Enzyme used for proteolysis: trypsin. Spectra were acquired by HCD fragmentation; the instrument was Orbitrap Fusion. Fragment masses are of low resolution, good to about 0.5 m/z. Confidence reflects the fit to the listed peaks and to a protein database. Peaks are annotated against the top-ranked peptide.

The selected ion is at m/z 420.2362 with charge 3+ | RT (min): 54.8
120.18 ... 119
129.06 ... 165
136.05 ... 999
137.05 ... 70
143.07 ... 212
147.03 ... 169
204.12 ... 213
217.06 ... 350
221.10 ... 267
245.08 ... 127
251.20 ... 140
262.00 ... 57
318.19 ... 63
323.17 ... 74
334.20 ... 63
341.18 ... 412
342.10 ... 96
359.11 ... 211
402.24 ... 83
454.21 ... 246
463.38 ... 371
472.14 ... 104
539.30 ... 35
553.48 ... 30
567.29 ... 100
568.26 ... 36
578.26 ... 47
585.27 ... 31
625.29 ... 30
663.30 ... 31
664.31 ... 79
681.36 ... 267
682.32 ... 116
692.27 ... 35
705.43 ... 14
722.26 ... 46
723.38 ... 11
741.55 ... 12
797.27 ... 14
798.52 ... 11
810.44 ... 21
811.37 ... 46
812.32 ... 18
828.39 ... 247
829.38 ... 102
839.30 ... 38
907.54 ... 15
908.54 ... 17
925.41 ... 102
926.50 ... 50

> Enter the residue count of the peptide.
11 residues.

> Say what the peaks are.
- y1, 147.03
- y2, 204.12
- y3, 341.18
- y4, 454.21
- y5, 567.29
- y6, 681.36
- y7, 828.39
- y8, 925.41
- y8^2, 463.38
- b2, 221.10
- b3, 334.20
- b5, 578.26
- b6, 692.27
- y1-18, 129.06
- y3-18, 323.17
- y7-17, 811.37
- y10-18^2, 539.30
- immonium F, 120.18
- immonium Y, 136.05
- y5+i, 568.26
- y6+i, 682.32
- y7-17+i, 812.32
- y7+i, 829.38
- y8+i, 926.50

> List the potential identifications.
1. YGLPFNILHGK (very high)

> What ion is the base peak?
m/z 136.05: immonium Y, the immonium ion of tyrosine.

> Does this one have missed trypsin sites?
No site was missed.